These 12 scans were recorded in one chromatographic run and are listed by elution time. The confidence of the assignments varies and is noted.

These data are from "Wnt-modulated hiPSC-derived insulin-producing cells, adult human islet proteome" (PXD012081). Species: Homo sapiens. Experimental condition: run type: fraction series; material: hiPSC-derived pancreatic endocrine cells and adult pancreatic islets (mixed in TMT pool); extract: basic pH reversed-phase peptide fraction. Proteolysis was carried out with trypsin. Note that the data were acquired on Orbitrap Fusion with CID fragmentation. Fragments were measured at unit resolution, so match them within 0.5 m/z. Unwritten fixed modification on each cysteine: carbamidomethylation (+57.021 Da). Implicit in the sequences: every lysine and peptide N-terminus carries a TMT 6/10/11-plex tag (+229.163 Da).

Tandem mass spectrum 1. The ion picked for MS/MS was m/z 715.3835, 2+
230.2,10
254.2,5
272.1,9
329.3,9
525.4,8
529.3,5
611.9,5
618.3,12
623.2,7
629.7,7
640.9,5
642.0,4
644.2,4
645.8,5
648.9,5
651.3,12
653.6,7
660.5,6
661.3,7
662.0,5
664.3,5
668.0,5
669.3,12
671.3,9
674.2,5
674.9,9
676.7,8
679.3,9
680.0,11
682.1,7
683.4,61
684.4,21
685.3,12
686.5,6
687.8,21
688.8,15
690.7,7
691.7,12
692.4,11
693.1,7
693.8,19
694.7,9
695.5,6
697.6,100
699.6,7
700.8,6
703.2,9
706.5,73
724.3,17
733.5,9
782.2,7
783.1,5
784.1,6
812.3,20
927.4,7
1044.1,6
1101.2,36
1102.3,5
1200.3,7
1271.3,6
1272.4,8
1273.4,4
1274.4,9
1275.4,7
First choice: VGPSNQPSTSAR, 90%
Mods: only the fixed ones
Formula: C56[13C]4H101N18[15N]O21
Monoisotopic mass: 1428.7524 Da
Precursor mass error: +0.0 ppm
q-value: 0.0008
Taxon: Homo sapiens
Order not shown by the fragments: G2-N5, P7-R12
Assignments:
230.2,10 "?"
254.2,5 "?"
272.1,9 "?"
329.3,9 "b(1)"
525.4,8 "?"
529.3,5 "?"
611.9,5 "?"
618.3,12 "y(6)"
623.2,7 "?"
629.7,7 "?"
640.9,5 "?"
642.0,4 "?"
644.2,4 "?"
645.8,5 "?"
648.9,5 "?"
651.3,12 "?"
653.6,7 "?"
660.5,6 "?"
661.3,7 "?"
662.0,5 "?"
664.3,5 "?"
668.0,5 "?"
669.3,12 "?"
671.3,9 "?"
674.2,5 "?"
674.9,9 "?"
676.7,8 "?"
679.3,9 "?"
680.0,11 "?"
682.1,7 "?"
683.4,61 "?"
684.4,21 "b(5)"
685.3,12 "b(5) M+1"
686.5,6 "?"
687.8,21 "?"
688.8,15 "?"
690.7,7 "?"
691.7,12 "?"
692.4,11 "?"
693.1,7 "?"
693.8,19 "?"
694.7,9 "?"
695.5,6 "?"
697.6,100 "?"
699.6,7 "?"
700.8,6 "?"
703.2,9 "?"
706.5,73 "prec-H2O++"
724.3,17 "?"
733.5,9 "?"
782.2,7 "?"
783.1,5 "?"
784.1,6 "?"
812.3,20 "?"
927.4,7 "?"
1044.1,6 "?"
1101.2,36 "?"
1102.3,5 "?"
1200.3,7 "?"
1271.3,6 "?"
1272.4,8 "?"
1273.4,4 "?"
1274.4,9 "?"
1275.4,7 "?"

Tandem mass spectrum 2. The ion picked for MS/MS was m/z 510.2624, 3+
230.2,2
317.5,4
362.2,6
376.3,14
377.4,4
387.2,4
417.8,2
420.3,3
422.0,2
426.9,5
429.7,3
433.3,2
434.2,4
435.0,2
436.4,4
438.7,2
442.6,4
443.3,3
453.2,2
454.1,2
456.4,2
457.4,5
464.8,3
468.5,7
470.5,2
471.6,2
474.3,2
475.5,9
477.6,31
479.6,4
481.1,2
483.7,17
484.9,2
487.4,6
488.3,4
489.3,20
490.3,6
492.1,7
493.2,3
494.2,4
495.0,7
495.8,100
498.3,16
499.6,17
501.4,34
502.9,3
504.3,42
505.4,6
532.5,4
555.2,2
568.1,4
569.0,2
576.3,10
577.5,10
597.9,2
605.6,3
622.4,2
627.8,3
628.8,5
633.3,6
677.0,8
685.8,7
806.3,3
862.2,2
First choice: GFDQEM[Oxidation]AEK, 99%
Mods: oxidation on M6
Formula: C60[13C]8H107N13[15N]2O22S
Monoisotopic mass: 1527.7645 Da
Precursor mass error: +0.6 ppm
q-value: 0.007
Taxon: Homo sapiens
Order not shown by the fragments: G1-F2, D3-E5, A7-E8
Assignments:
230.2,2 "?"
317.5,4 "?"
362.2,6 "?"
376.3,14 "y(1)"
377.4,4 "y(1) M+1"
387.2,4 "?"
417.8,2 "?"
420.3,3 "?"
422.0,2 "?"
426.9,5 "?"
429.7,3 "?"
433.3,2 "?"
434.2,4 "b(2)"
435.0,2 "?"
436.4,4 "?"
438.7,2 "?"
442.6,4 "?"
443.3,3 "?"
453.2,2 "?"
454.1,2 "?"
456.4,2 "?"
457.4,5 "?"
464.8,3 "?"
468.5,7 "?"
470.5,2 "?"
471.6,2 "?"
474.3,2 "?"
475.5,9 "?"
477.6,31 "b(6)++"
479.6,4 "?"
481.1,2 "?"
483.7,17 "?"
484.9,2 "?"
487.4,6 "?"
488.3,4 "?"
489.3,20 "?"
490.3,6 "?"
492.1,7 "?"
493.2,3 "?"
494.2,4 "?"
495.0,7 "?"
495.8,100 "?"
498.3,16 "?"
499.6,17 "?"
501.4,34 "?"
502.9,3 "?"
504.3,42 "prec-H2O+++"
505.4,6 "?"
532.5,4 "?"
555.2,2 "?"
568.1,4 "?"
569.0,2 "?"
576.3,10 "y(3)"
577.5,10 "?"
597.9,2 "?"
605.6,3 "?"
622.4,2 "?"
627.8,3 "?"
628.8,5 "?"
633.3,6 "?"
677.0,8 "?"
685.8,7 "?"
806.3,3 "b(5)"
862.2,2 "?"

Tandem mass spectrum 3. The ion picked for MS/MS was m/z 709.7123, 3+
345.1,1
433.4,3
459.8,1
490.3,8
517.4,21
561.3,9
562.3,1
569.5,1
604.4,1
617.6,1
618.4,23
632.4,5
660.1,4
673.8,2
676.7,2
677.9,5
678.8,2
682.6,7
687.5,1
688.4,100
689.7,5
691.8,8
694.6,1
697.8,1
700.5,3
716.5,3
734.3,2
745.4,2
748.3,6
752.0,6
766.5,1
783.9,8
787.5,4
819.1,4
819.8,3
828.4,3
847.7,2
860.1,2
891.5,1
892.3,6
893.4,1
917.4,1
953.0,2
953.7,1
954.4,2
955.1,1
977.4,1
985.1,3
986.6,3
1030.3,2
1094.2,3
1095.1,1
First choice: DSKEDSDM[Oxidation]LAAGGK, 99%
Mods: oxidation on M8
Formula: C80[13C]12H154N19[15N]3O32S
Monoisotopic mass: 2126.1134 Da
Precursor mass error: +0.8 ppm
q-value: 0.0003
Taxon: Homo sapiens
Order not shown by the fragments: D1-D5, S6-D7, G13-K14
Assignments:
345.1,1 "?"
433.4,3 "y(2)"
459.8,1 "?"
490.3,8 "y(3)"
517.4,21 "b(5)++"
561.3,9 "y(4)"
562.3,1 "y(4) M+1"
569.5,1 "?"
604.4,1 "?"
617.6,1 "?"
618.4,23 "b(7)++"
632.4,5 "y(5)"
660.1,4 "?"
673.8,2 "?"
676.7,2 "?"
677.9,5 "?"
678.8,2 "?"
682.6,7 "?"
687.5,1 "?"
688.4,100 "?"
689.7,5 "?"
691.8,8 "b(8)++"
694.6,1 "?"
697.8,1 "?"
700.5,3 "?"
716.5,3 "?"
734.3,2 "?"
745.4,2 "?"
748.3,6 "b(9)++"
752.0,6 "?"
766.5,1 "?"
783.9,8 "b(10)++"
787.5,4 "?"
819.1,4 "?"
819.8,3 "?"
828.4,3 "?"
847.7,2 "?"
860.1,2 "?"
891.5,1 "?"
892.3,6 "?"
893.4,1 "?"
917.4,1 "?"
953.0,2 "?"
953.7,1 "?"
954.4,2 "?"
955.1,1 "?"
977.4,1 "?"
985.1,3 "?"
986.6,3 "?"
1030.3,2 "?"
1094.2,3 "?"
1095.1,1 "?"

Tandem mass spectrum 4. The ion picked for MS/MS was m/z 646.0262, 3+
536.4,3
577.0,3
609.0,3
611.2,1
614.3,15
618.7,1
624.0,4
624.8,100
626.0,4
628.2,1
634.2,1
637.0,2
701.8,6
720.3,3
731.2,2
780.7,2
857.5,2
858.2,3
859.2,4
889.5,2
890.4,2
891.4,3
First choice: M[Oxidation]VYYGKPSCK, 90%
Mods: oxidation on M1
Formula: C79[13C]12H145N16[15N]3O22S2
Monoisotopic mass: 1935.0567 Da
Precursor mass error: +0.1 ppm
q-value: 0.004
Taxon: Homo sapiens
Order not shown by the fragments: M1-G5, P7-S8, C9-K10
Assignments:
536.4,3 "y(2)"
577.0,3 "?"
609.0,3 "b(6)++"
611.2,1 "?"
614.3,15 "?"
618.7,1 "?"
624.0,4 "?"
624.8,100 "?"
626.0,4 "?"
628.2,1 "?"
634.2,1 "?"
637.0,2 "?"
701.8,6 "?"
720.3,3 "y(4)"
731.2,2 "?"
780.7,2 "?"
857.5,2 "?"
858.2,3 "?"
859.2,4 "b(5)"
889.5,2 "?"
890.4,2 "?"
891.4,3 "?"

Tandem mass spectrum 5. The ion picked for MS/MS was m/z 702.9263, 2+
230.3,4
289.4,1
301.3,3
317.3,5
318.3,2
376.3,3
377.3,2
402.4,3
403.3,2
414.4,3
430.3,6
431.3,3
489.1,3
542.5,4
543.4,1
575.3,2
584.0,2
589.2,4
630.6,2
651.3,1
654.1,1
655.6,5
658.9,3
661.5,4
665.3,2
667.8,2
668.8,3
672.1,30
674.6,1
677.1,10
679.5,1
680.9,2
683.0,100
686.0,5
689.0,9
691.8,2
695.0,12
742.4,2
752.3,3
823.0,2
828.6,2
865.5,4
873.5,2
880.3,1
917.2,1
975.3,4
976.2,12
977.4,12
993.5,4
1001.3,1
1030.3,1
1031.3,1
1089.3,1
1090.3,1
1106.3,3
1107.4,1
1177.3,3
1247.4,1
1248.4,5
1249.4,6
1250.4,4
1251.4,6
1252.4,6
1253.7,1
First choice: SLGVDSQIK, 40%; or AESTAVQLK, 15%
Different peptides fit this precursor.
Assignments (best match):
230.3,4 "?"
289.4,1 "?"
301.3,3 "?"
317.3,5 "b(1)"
318.3,2 "?"
376.3,3 "y(1)"
377.3,2 "?"
402.4,3 "a(2)"
403.3,2 "?"
414.4,3 "?"
430.3,6 "b(2)"
431.3,3 "?"
489.1,3 "?"
542.5,4 "?"
543.4,1 "?"
575.3,2 "?"
584.0,2 "?"
589.2,4 "?"
630.6,2 "?"
651.3,1 "?"
654.1,1 "?"
655.6,5 "?"
658.9,3 "?"
661.5,4 "?"
665.3,2 "?"
667.8,2 "?"
668.8,3 "?"
672.1,30 "?"
674.6,1 "?"
677.1,10 "?"
679.5,1 "?"
680.9,2 "?"
683.0,100 "?"
686.0,5 "?"
689.0,9 "?"
691.8,2 "?"
695.0,12 "?"
742.4,2 "?"
752.3,3 "?"
823.0,2 "?"
828.6,2 "?"
865.5,4 "?"
873.5,2 "?"
880.3,1 "?"
917.2,1 "?"
975.3,4 "?"
976.2,12 "?"
977.4,12 "?"
993.5,4 "?"
1001.3,1 "?"
1030.3,1 "?"
1031.3,1 "?"
1089.3,1 "?"
1090.3,1 "?"
1106.3,3 "?"
1107.4,1 "?"
1177.3,3 "?"
1247.4,1 "?"
1248.4,5 "?"
1249.4,6 "?"
1250.4,4 "?"
1251.4,6 "?"
1252.4,6 "?"
1253.7,1 "?"

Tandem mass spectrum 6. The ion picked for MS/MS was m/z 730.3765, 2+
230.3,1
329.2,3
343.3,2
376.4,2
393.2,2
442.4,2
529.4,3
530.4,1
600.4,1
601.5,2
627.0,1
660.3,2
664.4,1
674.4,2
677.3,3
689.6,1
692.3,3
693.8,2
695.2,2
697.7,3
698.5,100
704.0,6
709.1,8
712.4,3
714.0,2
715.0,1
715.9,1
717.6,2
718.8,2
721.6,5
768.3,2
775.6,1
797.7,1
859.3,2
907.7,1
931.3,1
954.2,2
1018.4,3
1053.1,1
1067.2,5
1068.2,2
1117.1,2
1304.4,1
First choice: LVSYPYDM[Oxidation]AR, 90%
Mods: oxidation on M8
Formula: C63[13C]4H103N14[15N]O19S
Monoisotopic mass: 1458.7380 Da
Precursor mass error: +0.3 ppm
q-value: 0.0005
Taxon: Homo sapiens
Order not shown by the fragments: P5-R10
Assignments:
230.3,1 "?"
329.2,3 "?"
343.3,2 "b(1)"
376.4,2 "?"
393.2,2 "?"
442.4,2 "b(2)"
529.4,3 "b(3)"
530.4,1 "b(3) M+1"
600.4,1 "?"
601.5,2 "?"
627.0,1 "?"
660.3,2 "?"
664.4,1 "?"
674.4,2 "?"
677.3,3 "?"
689.6,1 "?"
692.3,3 "b(4)"
693.8,2 "?"
695.2,2 "?"
697.7,3 "?"
698.5,100 "?"
704.0,6 "?"
709.1,8 "?"
712.4,3 "?"
714.0,2 "?"
715.0,1 "?"
715.9,1 "?"
717.6,2 "?"
718.8,2 "?"
721.6,5 "prec-H2O++"
768.3,2 "y(6)"
775.6,1 "?"
797.7,1 "?"
859.3,2 "?"
907.7,1 "?"
931.3,1 "?"
954.2,2 "?"
1018.4,3 "y(8)"
1053.1,1 "?"
1067.2,5 "?"
1068.2,2 "?"
1117.1,2 "?"
1304.4,1 "?"

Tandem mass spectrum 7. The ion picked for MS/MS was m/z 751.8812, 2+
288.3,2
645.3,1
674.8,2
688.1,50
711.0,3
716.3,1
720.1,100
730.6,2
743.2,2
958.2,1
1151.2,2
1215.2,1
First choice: SAM[Oxidation]M[Oxidation]YIQELR, 60%
Assignments:
288.3,2 "?"
645.3,1 "?"
674.8,2 "?"
688.1,50 "?"
711.0,3 "?"
716.3,1 "?"
720.1,100 "?"
730.6,2 "?"
743.2,2 "?"
958.2,1 "b(6)"
1151.2,2 "?"
1215.2,1 "?"

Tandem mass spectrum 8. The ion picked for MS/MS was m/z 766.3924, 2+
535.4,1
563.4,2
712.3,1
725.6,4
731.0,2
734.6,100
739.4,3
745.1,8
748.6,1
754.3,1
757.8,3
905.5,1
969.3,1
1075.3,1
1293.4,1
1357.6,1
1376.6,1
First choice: YGIGFTNM[Oxidation]VER, 60%; or PRIEDEECVR, 10%
Different peptides fit this precursor.
Assignments (best match):
535.4,1 "?"
563.4,2 "?"
712.3,1 "?"
725.6,4 "?"
731.0,2 "?"
734.6,100 "?"
739.4,3 "a(5)"
745.1,8 "?"
748.6,1 "?"
754.3,1 "?"
757.8,3 "?"
905.5,1 "?"
969.3,1 "?"
1075.3,1 "?"
1293.4,1 "?"
1357.6,1 "b(10)"
1376.6,1 "?"

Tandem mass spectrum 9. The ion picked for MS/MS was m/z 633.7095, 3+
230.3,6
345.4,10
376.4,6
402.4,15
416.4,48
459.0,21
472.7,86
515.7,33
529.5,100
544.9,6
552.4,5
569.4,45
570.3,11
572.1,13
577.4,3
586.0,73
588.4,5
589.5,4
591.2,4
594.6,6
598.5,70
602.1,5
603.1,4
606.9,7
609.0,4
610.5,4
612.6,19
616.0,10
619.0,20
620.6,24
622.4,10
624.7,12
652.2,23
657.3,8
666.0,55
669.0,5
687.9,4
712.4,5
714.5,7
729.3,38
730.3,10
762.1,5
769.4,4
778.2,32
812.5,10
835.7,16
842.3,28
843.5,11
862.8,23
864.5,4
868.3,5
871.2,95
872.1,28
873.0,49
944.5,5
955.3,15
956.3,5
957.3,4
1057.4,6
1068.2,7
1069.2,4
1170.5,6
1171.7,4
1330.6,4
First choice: DKELLICPPVTR, 99%
Mods: only the fixed ones
Formula: C79[13C]8H149N19[15N]2O23S
Monoisotopic mass: 1898.1065 Da
Precursor mass error: +0.1 ppm
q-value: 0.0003
Taxon: Homo sapiens
Order not shown by the fragments: K2-E3, P9-V10
Assignments:
230.3,6 "?"
345.4,10 "?"
376.4,6 "?"
402.4,15 "?"
416.4,48 "b(3)++"
459.0,21 "?"
472.7,86 "b(4)++"
515.7,33 "?"
529.5,100 "b(5)++"
544.9,6 "?"
552.4,5 "?"
569.4,45 "y(5)"
570.3,11 "y(5) M+1"
572.1,13 "?"
577.4,3 "?"
586.0,73 "b(6)++"
588.4,5 "?"
589.5,4 "?"
591.2,4 "?"
594.6,6 "?"
598.5,70 "?"
602.1,5 "?"
603.1,4 "?"
606.9,7 "?"
609.0,4 "?"
610.5,4 "?"
612.6,19 "?"
616.0,10 "?"
619.0,20 "?"
620.6,24 "?"
622.4,10 "?"
624.7,12 "?"
652.2,23 "?"
657.3,8 "b(7)-NH3++ or b(7)-H2O++"
666.0,55 "b(7)++"
669.0,5 "?"
687.9,4 "?"
712.4,5 "?"
714.5,7 "b(8)++"
729.3,38 "y(6)"
730.3,10 "y(6) M+1"
762.1,5 "?"
769.4,4 "?"
778.2,32 "y(11)++"
812.5,10 "b(10)++"
835.7,16 "?"
842.3,28 "y(7)"
843.5,11 "?"
862.8,23 "b(11)++"
864.5,4 "?"
868.3,5 "?"
871.2,95 "?"
872.1,28 "?"
873.0,49 "?"
944.5,5 "b(4)"
955.3,15 "y(8)"
956.3,5 "y(8) M+1"
957.3,4 "?"
1057.4,6 "b(5)"
1068.2,7 "?"
1069.2,4 "?"
1170.5,6 "b(6)"
1171.7,4 "b(6) M+1"
1330.6,4 "b(7)"

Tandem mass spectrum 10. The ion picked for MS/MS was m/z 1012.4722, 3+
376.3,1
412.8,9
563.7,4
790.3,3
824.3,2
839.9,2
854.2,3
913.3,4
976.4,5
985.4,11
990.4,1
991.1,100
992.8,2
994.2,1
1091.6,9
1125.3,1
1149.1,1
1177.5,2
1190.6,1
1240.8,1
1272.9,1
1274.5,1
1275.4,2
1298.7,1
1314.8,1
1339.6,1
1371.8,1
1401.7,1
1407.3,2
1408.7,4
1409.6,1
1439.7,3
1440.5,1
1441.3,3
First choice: NFTM[Oxidation]DTESSVYNFEGEDYREK, 90%
Mods: oxidation on M4
Formula: C126[13C]8H197N29[15N]2O47S
Monoisotopic mass: 3034.3908 Da
Precursor mass error: +1.3 ppm
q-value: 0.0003
Taxon: Homo sapiens
Order not shown by the fragments: N1-D5, T6-E7, S8-E14, G15-D17, Y18-K21
Assignments:
376.3,1 "?"
412.8,9 "y(4)++"
563.7,4 "y(7)++"
790.3,3 "?"
824.3,2 "?"
839.9,2 "?"
854.2,3 "b(5)"
913.3,4 "?"
976.4,5 "y(14)++"
985.4,11 "?"
990.4,1 "?"
991.1,100 "?"
992.8,2 "?"
994.2,1 "?"
1091.6,9 "y(16)++"
1125.3,1 "?"
1149.1,1 "?"
1177.5,2 "?"
1190.6,1 "?"
1240.8,1 "?"
1272.9,1 "?"
1274.5,1 "?"
1275.4,2 "?"
1298.7,1 "?"
1314.8,1 "?"
1339.6,1 "?"
1371.8,1 "?"
1401.7,1 "?"
1407.3,2 "?"
1408.7,4 "?"
1409.6,1 "?"
1439.7,3 "?"
1440.5,1 "?"
1441.3,3 "?"

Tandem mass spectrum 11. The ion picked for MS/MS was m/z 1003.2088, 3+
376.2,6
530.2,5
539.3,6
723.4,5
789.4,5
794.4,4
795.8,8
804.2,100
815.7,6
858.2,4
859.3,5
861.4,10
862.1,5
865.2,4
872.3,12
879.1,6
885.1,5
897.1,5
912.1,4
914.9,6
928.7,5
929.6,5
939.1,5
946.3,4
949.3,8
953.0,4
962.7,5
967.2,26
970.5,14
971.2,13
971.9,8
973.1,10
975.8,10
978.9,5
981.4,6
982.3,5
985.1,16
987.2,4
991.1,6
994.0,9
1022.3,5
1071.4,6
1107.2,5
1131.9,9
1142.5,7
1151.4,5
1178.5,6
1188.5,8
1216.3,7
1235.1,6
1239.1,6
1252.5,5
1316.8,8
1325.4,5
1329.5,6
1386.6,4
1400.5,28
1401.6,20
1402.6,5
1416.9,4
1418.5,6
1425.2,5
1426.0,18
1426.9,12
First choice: EQESEKPSQELLEYNIQQK, 80%
Assignments:
376.2,6 "y(1)"
530.2,5 "?"
539.3,6 "?"
723.4,5 "?"
789.4,5 "?"
794.4,4 "?"
795.8,8 "?"
804.2,100 "?"
815.7,6 "?"
858.2,4 "?"
859.3,5 "?"
861.4,10 "y(12)++"
862.1,5 "?"
865.2,4 "?"
872.3,12 "b(11)++"
879.1,6 "?"
885.1,5 "?"
897.1,5 "?"
912.1,4 "?"
914.9,6 "?"
928.7,5 "?"
929.6,5 "?"
939.1,5 "?"
946.3,4 "?"
949.3,8 "?"
953.0,4 "?"
962.7,5 "?"
967.2,26 "?"
970.5,14 "?"
971.2,13 "?"
971.9,8 "?"
973.1,10 "?"
975.8,10 "?"
978.9,5 "?"
981.4,6 "?"
982.3,5 "?"
985.1,16 "?"
987.2,4 "?"
991.1,6 "?"
994.0,9 "b(13)++"
1022.3,5 "?"
1071.4,6 "?"
1107.2,5 "?"
1131.9,9 "b(15)++"
1142.5,7 "?"
1151.4,5 "?"
1178.5,6 "?"
1188.5,8 "b(16)++"
1216.3,7 "?"
1235.1,6 "?"
1239.1,6 "?"
1252.5,5 "?"
1316.8,8 "b(18)++"
1325.4,5 "y(18)++"
1329.5,6 "?"
1386.6,4 "?"
1400.5,28 "?"
1401.6,20 "?"
1402.6,5 "?"
1416.9,4 "?"
1418.5,6 "?"
1425.2,5 "?"
1426.0,18 "?"
1426.9,12 "?"

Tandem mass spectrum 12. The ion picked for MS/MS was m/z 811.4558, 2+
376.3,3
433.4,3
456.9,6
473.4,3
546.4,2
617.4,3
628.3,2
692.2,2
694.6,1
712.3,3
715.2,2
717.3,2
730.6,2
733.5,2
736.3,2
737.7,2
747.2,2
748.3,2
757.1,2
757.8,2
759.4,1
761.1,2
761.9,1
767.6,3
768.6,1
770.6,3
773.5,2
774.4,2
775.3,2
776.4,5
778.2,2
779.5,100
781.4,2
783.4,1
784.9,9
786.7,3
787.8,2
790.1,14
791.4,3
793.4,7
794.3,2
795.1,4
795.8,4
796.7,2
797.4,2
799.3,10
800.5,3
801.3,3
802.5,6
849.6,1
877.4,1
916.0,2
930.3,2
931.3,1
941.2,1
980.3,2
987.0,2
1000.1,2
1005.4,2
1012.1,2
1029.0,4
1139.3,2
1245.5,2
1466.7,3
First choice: M[Oxidation]WEEAIALGK, 90%
Mods: oxidation on M1
Formula: C68[13C]8H122N14[15N]2O20S
Monoisotopic mass: 1620.8951 Da
Precursor mass error: +1.2 ppm
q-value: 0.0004
Taxon: Homo sapiens
Order not shown by the fragments: M1-A5
Assignments:
376.3,3 "y(1)"
433.4,3 "y(2)"
456.9,6 "?"
473.4,3 "?"
546.4,2 "y(3)"
617.4,3 "y(4)"
628.3,2 "?"
692.2,2 "?"
694.6,1 "?"
712.3,3 "?"
715.2,2 "?"
717.3,2 "?"
730.6,2 "y(5)"
733.5,2 "?"
736.3,2 "?"
737.7,2 "?"
747.2,2 "?"
748.3,2 "?"
757.1,2 "?"
757.8,2 "?"
759.4,1 "?"
761.1,2 "?"
761.9,1 "?"
767.6,3 "?"
768.6,1 "?"
770.6,3 "?"
773.5,2 "?"
774.4,2 "?"
775.3,2 "?"
776.4,5 "?"
778.2,2 "?"
779.5,100 "?"
781.4,2 "?"
783.4,1 "?"
784.9,9 "?"
786.7,3 "?"
787.8,2 "?"
790.1,14 "?"
791.4,3 "?"
793.4,7 "a(4)"
794.3,2 "?"
795.1,4 "?"
795.8,4 "?"
796.7,2 "?"
797.4,2 "?"
799.3,10 "?"
800.5,3 "?"
801.3,3 "?"
802.5,6 "prec-H2O++"
849.6,1 "?"
877.4,1 "?"
916.0,2 "?"
930.3,2 "?"
931.3,1 "?"
941.2,1 "?"
980.3,2 "?"
987.0,2 "?"
1000.1,2 "?"
1005.4,2 "b(6)"
1012.1,2 "?"
1029.0,4 "?"
1139.3,2 "?"
1245.5,2 "?"
1466.7,3 "?"